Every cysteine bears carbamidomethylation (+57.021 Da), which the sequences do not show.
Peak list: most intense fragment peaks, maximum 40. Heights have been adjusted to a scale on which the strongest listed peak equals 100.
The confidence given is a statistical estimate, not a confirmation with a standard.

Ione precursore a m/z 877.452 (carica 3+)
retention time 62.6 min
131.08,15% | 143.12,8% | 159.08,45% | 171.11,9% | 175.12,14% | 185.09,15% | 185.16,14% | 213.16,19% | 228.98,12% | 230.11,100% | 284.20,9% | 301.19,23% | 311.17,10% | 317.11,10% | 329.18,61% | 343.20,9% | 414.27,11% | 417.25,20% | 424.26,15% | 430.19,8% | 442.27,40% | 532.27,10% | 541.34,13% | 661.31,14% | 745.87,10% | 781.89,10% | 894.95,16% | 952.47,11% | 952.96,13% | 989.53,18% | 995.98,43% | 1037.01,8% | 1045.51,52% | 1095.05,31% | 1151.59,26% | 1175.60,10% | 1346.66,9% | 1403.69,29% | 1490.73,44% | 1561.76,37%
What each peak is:
- y1, 175.12
- y3, 417.25
- y4, 532.27
- y5, 661.31
- y8, 989.53
- y9, 1175.60
- y11, 1346.66
- y12, 1403.69
- y21++, 1151.59
- b2, 159.08
- b3, 230.11
- b4, 329.18
- b4-H2O, 311.17
- a2, 131.08
- a4, 301.19
- internal AV-CO, 143.12
- internal AV, 171.11
- internal SDN, 317.11
- internal SDNL, 430.19
What it could be:
- SAAVVVVSDNLATGGNWISKEDLER [0.90]
PTMs: none; Elemental formula: C113H184N32O40; Calculated monoisotopic mass: 2629.3348 Da; Matched intensity: 50%; Bond coverage: 11 of 24; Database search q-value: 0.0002; Neutral mass: 2629.334 Da

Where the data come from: Conditions of this sample: organism: Metallosphaera javensis; material: whole cells; treatment: none (host monoculture). The enzyme used for digestion was trypsin. Fragment spectra were generated by HCD and measured on Orbitrap Exploris 480.